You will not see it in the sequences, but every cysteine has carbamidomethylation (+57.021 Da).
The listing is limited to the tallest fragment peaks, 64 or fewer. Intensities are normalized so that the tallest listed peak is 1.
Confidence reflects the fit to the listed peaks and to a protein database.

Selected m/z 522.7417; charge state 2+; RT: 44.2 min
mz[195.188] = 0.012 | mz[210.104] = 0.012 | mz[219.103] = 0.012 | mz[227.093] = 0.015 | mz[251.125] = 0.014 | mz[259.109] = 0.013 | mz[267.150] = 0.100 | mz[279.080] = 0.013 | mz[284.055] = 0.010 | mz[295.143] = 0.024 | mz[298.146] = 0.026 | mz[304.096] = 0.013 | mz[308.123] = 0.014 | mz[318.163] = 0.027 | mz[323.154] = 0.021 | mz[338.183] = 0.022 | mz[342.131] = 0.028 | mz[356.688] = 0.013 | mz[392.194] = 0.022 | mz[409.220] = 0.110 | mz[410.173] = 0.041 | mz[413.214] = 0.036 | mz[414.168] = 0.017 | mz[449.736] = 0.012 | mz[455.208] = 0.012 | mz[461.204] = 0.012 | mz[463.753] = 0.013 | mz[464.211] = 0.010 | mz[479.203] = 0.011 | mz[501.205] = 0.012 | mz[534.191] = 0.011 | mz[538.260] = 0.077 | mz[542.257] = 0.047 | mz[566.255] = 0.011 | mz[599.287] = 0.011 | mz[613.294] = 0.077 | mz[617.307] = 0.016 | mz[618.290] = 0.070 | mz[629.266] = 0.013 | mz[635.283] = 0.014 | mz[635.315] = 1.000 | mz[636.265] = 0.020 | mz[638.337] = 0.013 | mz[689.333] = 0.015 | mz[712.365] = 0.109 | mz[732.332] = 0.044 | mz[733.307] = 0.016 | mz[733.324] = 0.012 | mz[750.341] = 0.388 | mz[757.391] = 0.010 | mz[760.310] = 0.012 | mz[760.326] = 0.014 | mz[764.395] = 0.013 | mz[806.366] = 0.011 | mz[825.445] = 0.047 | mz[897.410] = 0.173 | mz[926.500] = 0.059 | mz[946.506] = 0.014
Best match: FFDPEAYR (prob. 99%)
Elemental formula: C50H65N11O14
Matched intensity: 73%
Bond coverage: 6 of 7
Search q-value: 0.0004
Precursor neutral mass: 1043.469 Da
Residues the ladder does not order: Y7-R8
Assignments:
mz[195.188] = 0.012 = ? | mz[210.104] = 0.012 = ? | mz[219.103] = 0.012 = ? | mz[227.093] = 0.015 = ? | mz[251.125] = 0.014 = ? | mz[259.109] = 0.013 = ? | mz[267.150] = 0.100 = a2 | mz[279.080] = 0.013 = ? | mz[284.055] = 0.010 = ? | mz[295.143] = 0.024 = b2 | mz[298.146] = 0.026 = ? | mz[304.096] = 0.013 = ? | mz[308.123] = 0.014 = ? | mz[318.163] = 0.027 = y5++ | mz[323.154] = 0.021 = ? | mz[338.183] = 0.022 = y2 | mz[342.131] = 0.028 = int. DPE | mz[356.688] = 0.013 = ? | mz[392.194] = 0.022 = y3-NH3 | mz[409.220] = 0.110 = y3 | mz[410.173] = 0.041 = b3 | mz[413.214] = 0.036 = ? | mz[414.168] = 0.017 = ? | mz[449.736] = 0.012 = ? | mz[455.208] = 0.012 = ? | mz[461.204] = 0.012 = int. PEAY | mz[463.753] = 0.013 = ? | mz[464.211] = 0.010 = ? | mz[479.203] = 0.011 = ? | mz[501.205] = 0.012 = ? | mz[534.191] = 0.011 = ? | mz[538.260] = 0.077 = y4 | mz[542.257] = 0.047 = ? | mz[566.255] = 0.011 = ? | mz[599.287] = 0.011 = ? | mz[613.294] = 0.077 = ? | mz[617.307] = 0.016 = y5-H2O | mz[618.290] = 0.070 = y5-NH3 | mz[629.266] = 0.013 = ? | mz[635.283] = 0.014 = ? | mz[635.315] = 1.000 = y5 | mz[636.265] = 0.020 = b5 | mz[638.337] = 0.013 = ? | mz[689.333] = 0.015 = ? | mz[712.365] = 0.109 = ? | mz[732.332] = 0.044 = y6-H2O | mz[733.307] = 0.016 = y6-NH3 | mz[733.324] = 0.012 = ? | mz[750.341] = 0.388 = y6 | mz[757.391] = 0.010 = ? | mz[760.310] = 0.012 = ? | mz[760.326] = 0.014 = ? | mz[764.395] = 0.013 = ? | mz[806.366] = 0.011 = ? | mz[825.445] = 0.047 = ? | mz[897.410] = 0.173 = y7 | mz[926.500] = 0.059 = ? | mz[946.506] = 0.014 = ?

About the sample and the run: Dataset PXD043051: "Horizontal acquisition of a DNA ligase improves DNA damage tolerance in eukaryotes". Sample origin: Adineta vaga. The sample: material: whole animal soluble protein extract. Digestion protease: trypsin. Mass spectrometer used: timsTOF Pro.